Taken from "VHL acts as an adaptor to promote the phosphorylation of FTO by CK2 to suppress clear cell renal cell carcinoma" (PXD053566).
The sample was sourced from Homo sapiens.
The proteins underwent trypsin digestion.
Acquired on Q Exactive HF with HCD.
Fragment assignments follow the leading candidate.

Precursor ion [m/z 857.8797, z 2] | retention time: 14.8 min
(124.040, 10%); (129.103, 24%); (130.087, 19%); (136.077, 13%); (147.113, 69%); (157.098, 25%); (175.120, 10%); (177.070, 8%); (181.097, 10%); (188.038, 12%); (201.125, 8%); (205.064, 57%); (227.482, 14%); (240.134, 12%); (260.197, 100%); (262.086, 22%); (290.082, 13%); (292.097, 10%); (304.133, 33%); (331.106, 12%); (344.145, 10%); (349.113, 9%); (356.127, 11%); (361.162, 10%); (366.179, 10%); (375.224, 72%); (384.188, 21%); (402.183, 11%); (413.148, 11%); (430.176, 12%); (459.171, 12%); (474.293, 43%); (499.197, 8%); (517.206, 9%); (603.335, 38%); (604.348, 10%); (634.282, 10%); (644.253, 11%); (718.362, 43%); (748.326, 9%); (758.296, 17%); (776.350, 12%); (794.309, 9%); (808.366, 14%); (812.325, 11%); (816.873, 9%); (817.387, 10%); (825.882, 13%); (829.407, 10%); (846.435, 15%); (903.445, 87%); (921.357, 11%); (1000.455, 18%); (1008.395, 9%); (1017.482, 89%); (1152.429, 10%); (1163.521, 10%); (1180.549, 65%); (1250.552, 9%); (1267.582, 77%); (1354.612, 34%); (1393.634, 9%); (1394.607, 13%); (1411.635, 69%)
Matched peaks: 147.11 is y1 | 260.20 is y2 | 375.22 is y3 | 474.29 is y4 | 603.34 is y5 | 718.36 is y6 | 903.45 is y8 | 1017.48 is y9 | 1180.55 is y10 | 1267.58 is y11 | 1354.61 is y12 | 1411.64 is y13 | 157.10 is b2 | 304.13 is b3 | 812.33 is b8 | 130.09 is y1-NH3 | 1000.46 is y9-NH3 | 1163.52 is y10-NH3 | 1250.55 is y11-NH3 | 1393.63 is y13-H2O | 1394.61 is y13-NH3 | 240.13 is b3-CH4SO | 384.19 is b5-CH4SO | 430.18 is b5-H2O | 517.21 is b6-H2O | 634.28 is b7-CH4SO | 748.33 is b8-CH4SO | 794.31 is b8-H2O | 129.10 is a2 | 825.88 is parent-CH4SO 2+ | 177.07 is internal GM[+15.9949]-CO | 205.06 is internal GM[+15.9949] | 262.09 is internal GM[+15.9949]G | 292.10 is internal M[+15.9949]GS | 344.15 is internal DEV | 459.17 is internal DEVD | 136.08 is immonium Y
Likeliest peptide: VGM[+15.9949]GSSYNGQDEVDIK, probability 99%
Molecular formula: C70H111N19O29S
Calculated monoisotopic mass: 1713.7516 Da
Mass error: -3.9 ppm
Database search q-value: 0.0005
Protein: Alpha-ketoglutarate-dependent dioxygenase FTO (FTO, Q9C0B1)
Measured neutral mass: 1713.745 Da